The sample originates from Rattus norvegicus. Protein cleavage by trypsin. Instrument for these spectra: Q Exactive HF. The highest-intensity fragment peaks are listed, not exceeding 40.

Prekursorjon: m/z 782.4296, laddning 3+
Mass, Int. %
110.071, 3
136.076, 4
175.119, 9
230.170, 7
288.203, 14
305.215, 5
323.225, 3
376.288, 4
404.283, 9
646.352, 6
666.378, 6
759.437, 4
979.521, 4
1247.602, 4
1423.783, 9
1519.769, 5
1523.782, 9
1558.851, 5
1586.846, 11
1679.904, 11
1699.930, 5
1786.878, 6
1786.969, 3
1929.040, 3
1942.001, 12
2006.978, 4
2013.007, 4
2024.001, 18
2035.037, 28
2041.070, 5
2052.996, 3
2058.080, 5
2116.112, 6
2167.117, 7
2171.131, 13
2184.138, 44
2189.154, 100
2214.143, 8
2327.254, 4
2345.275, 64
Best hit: (+304.21)-VFDK(+304.21)D(-18.01)GNGYISAAELR
Match confidence: 0.85
Close rivals: none close
Modifications: a TMTpro tag on the N-terminus, a TMTpro tag on K4 and dehydration on D5
Chemical formula: C93[13C]14H167N23[15N]4O31
Precursor mass error: -0.1 ppm
Bonds covered: 11 of 15
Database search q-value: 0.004
Neutral mass: 2344.267 Da
Order not fixed by the main ion series: F2-D3, D5-N7
Peak annotations: {"136.076": "immonium Y", "175.119": "y1", "288.203": "y2", "305.215": "intact tag", "376.288": "a1", "404.283": "b1", "646.352": "y6", "666.378": "b3", "759.437": "y7", "979.521": "y9", "1247.602": "y12", "1423.783": "b8", "1558.851": "a9", "1586.846": "b9", "1679.904": "y13", "1699.930": "b10", "1786.969": "b11", "1929.040": "b13", "1942.001": "y15", "2041.070": "b14-NH3", "2058.080": "b14", "2345.275": "precursor"}